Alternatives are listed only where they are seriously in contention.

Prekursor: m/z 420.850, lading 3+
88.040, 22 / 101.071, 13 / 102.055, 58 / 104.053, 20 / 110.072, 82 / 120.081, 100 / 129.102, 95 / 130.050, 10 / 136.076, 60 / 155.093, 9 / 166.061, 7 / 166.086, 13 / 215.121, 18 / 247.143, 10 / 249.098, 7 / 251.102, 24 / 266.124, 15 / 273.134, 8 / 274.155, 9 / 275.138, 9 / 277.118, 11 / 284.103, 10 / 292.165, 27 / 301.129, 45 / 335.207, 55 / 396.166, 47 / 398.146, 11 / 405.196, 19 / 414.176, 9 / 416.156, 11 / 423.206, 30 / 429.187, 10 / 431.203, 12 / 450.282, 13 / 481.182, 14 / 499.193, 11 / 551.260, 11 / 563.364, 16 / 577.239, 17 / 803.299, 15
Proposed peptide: KYMEDYHQF (prob. 99%)
Modified residues: none
Molecular formula: C58H77N13O17S
Calculated mass: 1259.5281 Da
Share of listed intensity explained: 61%
Cleavages seen: 4 of 8
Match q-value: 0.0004
Protein match: Periplakin (PPL, O60437)
Species: Homo sapiens
Residues whose order the peaks leave open: K1-Y2, E4-Y6, H7-Q8
Assigned peaks:
88.040, 22 [immonium D] / 101.071, 13 [immonium Q] / 102.055, 58 [immonium E] / 104.053, 20 [immonium M] / 110.072, 82 [immonium H] / 120.081, 100 [immonium F] / 129.102, 95 [?] / 130.050, 10 [?] / 136.076, 60 [immonium Y] / 155.093, 9 [?] / 166.061, 7 [?] / 166.086, 13 [y1] / 215.121, 18 [?] / 247.143, 10 [?] / 249.098, 7 [?] / 251.102, 24 [?] / 266.124, 15 [int HQ] / 273.134, 8 [int YH-CO] / 274.155, 9 [b2-H2O] / 275.138, 9 [b2-NH3] / 277.118, 11 [y2-NH3] / 284.103, 10 [?] / 292.165, 27 [b2] / 301.129, 45 [int YH] / 335.207, 55 [?] / 396.166, 47 [?] / 398.146, 11 [?] / 405.196, 19 [b3-H2O] / 414.176, 9 [y3-NH3] / 416.156, 11 [int DYH] / 423.206, 30 [b3] / 429.187, 10 [int YHQ] / 431.203, 12 [y3] / 450.282, 13 [?] / 481.182, 14 [?] / 499.193, 11 [?] / 551.260, 11 [?] / 563.364, 16 [?] / 577.239, 17 [y4-NH3] / 803.299, 15 [?]

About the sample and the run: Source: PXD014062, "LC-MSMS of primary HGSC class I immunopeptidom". The sample originates from Homo sapiens. Sample details: material: ovarian tumor tissue; clinical group: high-grade serous ovarian carcinoma; extract: MHC class I immunoprecipitated peptides (W6/32). The peptides were measured without protease digestion. The spectra were recorded on Q Exactive HF.